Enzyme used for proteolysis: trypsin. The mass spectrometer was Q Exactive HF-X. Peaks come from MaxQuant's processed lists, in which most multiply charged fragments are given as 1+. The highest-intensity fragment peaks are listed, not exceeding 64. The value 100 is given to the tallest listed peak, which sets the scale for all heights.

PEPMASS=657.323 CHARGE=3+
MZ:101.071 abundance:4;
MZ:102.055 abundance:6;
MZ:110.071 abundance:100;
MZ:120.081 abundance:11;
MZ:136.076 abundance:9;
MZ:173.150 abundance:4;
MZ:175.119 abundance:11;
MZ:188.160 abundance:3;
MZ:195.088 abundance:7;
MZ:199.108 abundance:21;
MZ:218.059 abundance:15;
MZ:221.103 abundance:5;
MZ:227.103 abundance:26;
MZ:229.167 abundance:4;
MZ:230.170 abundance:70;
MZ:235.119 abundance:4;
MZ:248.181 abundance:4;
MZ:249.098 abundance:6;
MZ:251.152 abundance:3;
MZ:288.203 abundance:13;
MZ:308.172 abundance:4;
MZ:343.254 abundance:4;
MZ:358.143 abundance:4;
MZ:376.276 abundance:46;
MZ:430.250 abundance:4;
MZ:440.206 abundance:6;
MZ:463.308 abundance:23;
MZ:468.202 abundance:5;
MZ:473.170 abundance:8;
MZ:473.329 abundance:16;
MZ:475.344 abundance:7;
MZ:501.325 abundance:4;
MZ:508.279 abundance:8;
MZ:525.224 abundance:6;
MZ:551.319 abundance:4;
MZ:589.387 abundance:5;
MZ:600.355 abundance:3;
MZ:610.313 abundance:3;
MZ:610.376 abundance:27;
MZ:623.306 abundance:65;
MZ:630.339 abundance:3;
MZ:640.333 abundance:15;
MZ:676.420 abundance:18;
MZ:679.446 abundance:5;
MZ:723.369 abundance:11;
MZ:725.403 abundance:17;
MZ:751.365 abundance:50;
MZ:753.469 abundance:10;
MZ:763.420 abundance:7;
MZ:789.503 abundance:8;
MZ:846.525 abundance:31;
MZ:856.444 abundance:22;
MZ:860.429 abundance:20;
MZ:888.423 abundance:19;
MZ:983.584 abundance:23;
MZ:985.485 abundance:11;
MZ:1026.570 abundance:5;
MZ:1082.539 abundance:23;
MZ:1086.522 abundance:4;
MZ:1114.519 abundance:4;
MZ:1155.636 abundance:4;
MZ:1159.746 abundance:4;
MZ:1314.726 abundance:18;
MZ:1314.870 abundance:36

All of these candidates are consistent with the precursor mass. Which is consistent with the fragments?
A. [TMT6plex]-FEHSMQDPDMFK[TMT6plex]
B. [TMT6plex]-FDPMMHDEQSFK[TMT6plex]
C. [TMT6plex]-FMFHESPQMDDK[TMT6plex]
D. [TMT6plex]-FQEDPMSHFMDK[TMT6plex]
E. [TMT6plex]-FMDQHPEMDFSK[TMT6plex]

Selected: E, [TMT6plex]-FMDQHPEMDFSK[TMT6plex]. b and y ions matched to peaks: 1 for A, 2 for B, 2 for C, 1 for D and 12 for E.

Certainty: 0.99
Labelled peaks:
- imm Q, 101.071
- imm E, 102.055
- imm H, 110.071
- imm F, 120.081
- PE-CO internal, 199.108
- PE internal, 227.103
- intact tag, 230.170
- HP internal, 235.119
- PEM internal, 358.143
- y1+, 376.276
- y2+, 463.308
- PEMD internal, 473.170
- b2+, 508.279
- y3+, 610.376
- b3+, 623.306
- a4+, 723.369
- y4+, 725.403
- b4+, 751.365
- y5+, 856.444
- a5+, 860.429
- b5+, 888.423
- b6+, 985.485
- y7+, 1082.539
- a7+, 1086.522
- b7+, 1114.519